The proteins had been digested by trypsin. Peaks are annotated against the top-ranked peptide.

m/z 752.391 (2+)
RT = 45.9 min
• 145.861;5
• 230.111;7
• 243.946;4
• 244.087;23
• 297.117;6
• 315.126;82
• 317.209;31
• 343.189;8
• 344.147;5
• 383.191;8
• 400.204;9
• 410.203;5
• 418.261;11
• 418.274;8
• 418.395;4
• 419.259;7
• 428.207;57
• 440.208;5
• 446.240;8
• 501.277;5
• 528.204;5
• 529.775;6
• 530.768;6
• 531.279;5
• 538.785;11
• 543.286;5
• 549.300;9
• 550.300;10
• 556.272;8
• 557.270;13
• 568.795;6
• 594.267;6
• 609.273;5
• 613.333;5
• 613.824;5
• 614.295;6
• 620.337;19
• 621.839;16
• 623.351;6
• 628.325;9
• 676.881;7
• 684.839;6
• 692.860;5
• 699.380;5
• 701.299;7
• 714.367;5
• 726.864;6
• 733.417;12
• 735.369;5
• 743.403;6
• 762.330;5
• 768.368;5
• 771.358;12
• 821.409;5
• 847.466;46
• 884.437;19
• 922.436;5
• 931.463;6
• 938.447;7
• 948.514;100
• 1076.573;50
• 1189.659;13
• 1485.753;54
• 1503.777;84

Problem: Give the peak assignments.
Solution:
418.261 → y4
549.300 → y5
620.337 → y6
733.417 → y7
847.466 → y8
948.514 → y9
1076.573 → y10
538.785 → y10^2
1189.659 → y11
244.087 → b2
315.126 → b3
428.207 → b4
556.272 → b5
771.358 → b7
884.437 → b8
529.775 → y10-H2O^2
621.839 → y12-H2O^2
297.117 → b3-H2O
410.203 → b4-H2O
938.447 → b9-NH3
1503.777 → p
230.111 → internal-QT

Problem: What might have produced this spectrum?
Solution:
#1 NEALQTNLAMTGLK (99%)